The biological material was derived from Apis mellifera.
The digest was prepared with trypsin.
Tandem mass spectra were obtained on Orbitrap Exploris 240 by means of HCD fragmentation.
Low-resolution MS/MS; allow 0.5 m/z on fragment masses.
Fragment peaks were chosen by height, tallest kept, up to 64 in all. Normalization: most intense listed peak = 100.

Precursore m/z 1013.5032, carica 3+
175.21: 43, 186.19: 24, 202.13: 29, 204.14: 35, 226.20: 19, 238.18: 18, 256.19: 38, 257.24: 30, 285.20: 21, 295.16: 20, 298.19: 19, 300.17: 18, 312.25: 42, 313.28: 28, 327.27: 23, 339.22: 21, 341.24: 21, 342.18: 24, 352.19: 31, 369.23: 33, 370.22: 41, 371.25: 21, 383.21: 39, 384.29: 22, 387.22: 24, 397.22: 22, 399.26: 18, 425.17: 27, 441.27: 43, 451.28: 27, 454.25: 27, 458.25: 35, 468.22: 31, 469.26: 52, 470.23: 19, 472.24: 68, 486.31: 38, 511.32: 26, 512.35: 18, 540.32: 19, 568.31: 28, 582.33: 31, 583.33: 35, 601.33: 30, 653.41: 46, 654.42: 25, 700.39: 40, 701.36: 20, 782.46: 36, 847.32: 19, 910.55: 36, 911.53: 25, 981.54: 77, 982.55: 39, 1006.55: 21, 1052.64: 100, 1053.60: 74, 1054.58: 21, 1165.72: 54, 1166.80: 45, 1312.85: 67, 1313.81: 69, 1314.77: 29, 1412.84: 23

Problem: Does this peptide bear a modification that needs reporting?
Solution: No, none to report.

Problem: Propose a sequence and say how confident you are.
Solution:
#1 SNAGGVVGSVAGAPGTTDEVFLAAQEAAQAHR (firm)

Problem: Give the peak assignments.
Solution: y1 (175.21) | y2 (312.25) | y3 (383.21) | y4 (511.32) | y5 (582.33) | y6 (653.41) | y6(2+) (327.27) | y7 (782.46) | y8 (910.55) | y9 (981.54) | y10 (1052.64) | y11 (1165.72) | y12 (1312.85) | y19(2+) (1006.55) | b2 (202.13) | b5 (387.22) | b6 (486.31) | y2-NH3 (295.16) | b5-H2O (369.23) | b5-NH3 (370.22) | b6-NH3 (469.26) | b7-NH3 (568.31) | b3-NH3 or y4(2+) (256.19) | b6-NH3 iso1 (470.23) | y6 iso1 (654.42) | y8 iso1 (911.53) | y9 iso1 (982.55) | y10 iso1 (1053.60) | y11 iso1 (1166.80) | y12 iso1 (1313.81)

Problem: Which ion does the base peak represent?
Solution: At m/z 1052.64: y10, corresponding to the last 10 residues (AAQEAAQAHR), charge 1+.